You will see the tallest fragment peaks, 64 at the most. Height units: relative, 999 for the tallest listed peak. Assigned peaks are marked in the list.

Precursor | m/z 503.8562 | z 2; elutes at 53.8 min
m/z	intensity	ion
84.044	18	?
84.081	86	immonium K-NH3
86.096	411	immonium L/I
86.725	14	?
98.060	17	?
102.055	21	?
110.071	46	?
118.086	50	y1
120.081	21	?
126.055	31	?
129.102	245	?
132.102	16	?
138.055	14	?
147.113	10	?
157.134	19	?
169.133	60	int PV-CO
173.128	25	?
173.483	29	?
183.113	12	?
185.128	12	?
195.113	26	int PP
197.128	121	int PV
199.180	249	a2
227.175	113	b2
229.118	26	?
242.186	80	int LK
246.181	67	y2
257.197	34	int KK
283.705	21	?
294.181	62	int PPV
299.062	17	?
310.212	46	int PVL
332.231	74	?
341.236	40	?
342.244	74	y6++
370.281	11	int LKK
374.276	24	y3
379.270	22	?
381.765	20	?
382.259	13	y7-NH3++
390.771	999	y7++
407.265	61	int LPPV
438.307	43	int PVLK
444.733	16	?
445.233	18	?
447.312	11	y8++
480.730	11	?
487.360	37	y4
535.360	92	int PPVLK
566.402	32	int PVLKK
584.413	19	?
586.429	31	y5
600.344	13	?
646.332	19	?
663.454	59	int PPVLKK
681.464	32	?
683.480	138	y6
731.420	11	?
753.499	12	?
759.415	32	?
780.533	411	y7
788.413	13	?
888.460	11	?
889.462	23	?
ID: LLPPVLKKV, 99%
Modified residues: none | Elemental formula: C50H91N11O10 | Calculated mass: 1005.6950 Da | Share of listed intensity explained: 78% | Backbone bonds with an ion: 8 of 8 | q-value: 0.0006 | From protein: F-actin-uncapping protein LRRC16A (CARMIL1, Q5VZK9) | Residues: 1296-1304 | Measured neutral mass: 1005.698 Da

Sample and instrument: Origin (species): Homo sapiens. Recorded for this sample: run type: fraction series; strain: SK-N-MC expressing HLA-A*02:01; material: cells; health: Ewing sarcoma; treatment: interferon gamma; dose: 100 IU/mL; time: 24 h; extract: HLA class I peptides (bb7.2 immunoprecipitation); fraction: 2. Take into account that no protease digestion was applied to these peptides. Acquisition details: instrument Orbitrap Fusion, fragmentation HCD.